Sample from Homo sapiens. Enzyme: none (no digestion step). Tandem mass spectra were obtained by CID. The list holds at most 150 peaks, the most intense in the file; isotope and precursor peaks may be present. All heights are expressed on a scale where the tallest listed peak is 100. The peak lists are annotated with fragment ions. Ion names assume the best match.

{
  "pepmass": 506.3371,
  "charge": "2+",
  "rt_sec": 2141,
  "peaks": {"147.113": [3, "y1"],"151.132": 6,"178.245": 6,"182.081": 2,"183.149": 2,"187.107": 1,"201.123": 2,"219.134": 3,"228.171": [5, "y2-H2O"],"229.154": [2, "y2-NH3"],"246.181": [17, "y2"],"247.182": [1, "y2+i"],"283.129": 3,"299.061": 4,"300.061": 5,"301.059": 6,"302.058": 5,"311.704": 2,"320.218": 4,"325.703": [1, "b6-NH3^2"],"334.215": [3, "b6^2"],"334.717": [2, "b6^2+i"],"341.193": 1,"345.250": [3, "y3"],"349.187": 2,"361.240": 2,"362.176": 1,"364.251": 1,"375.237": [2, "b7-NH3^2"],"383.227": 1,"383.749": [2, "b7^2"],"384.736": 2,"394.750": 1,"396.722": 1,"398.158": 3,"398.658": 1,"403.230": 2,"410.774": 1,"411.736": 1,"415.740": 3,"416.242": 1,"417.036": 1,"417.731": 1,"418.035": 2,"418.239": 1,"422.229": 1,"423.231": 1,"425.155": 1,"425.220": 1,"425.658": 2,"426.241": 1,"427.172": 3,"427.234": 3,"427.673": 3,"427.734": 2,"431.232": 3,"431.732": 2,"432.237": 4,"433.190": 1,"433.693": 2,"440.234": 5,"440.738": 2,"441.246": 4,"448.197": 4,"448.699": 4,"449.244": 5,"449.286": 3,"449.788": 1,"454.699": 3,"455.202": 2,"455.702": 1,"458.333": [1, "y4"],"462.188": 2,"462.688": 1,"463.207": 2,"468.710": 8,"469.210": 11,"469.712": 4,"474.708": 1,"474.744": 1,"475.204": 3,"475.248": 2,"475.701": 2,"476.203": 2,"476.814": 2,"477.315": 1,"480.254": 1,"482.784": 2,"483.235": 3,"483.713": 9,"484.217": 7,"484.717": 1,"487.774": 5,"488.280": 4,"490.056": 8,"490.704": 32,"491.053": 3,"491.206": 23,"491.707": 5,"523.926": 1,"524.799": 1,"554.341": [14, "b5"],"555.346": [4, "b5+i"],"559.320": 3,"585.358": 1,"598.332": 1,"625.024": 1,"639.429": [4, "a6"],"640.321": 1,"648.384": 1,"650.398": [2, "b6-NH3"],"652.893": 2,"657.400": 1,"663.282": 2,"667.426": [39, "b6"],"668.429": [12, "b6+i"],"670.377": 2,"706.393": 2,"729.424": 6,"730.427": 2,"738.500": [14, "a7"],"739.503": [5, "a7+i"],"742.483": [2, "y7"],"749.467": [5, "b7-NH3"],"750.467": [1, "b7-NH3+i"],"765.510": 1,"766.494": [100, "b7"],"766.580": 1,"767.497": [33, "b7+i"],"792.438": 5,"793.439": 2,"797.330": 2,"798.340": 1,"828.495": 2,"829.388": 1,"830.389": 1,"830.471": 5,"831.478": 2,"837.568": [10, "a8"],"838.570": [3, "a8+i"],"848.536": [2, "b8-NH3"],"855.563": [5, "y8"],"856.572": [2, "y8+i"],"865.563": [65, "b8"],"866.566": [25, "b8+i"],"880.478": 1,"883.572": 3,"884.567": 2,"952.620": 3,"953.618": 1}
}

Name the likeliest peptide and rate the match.
#1 RLLGNLVVK | very high
Further peaks fit a co-eluting peptide: SPRPPLGSSL/2 at m/z 505.78, with y2 219.134, b3 341.193, b6 648.384, y7 670.377, b8 792.438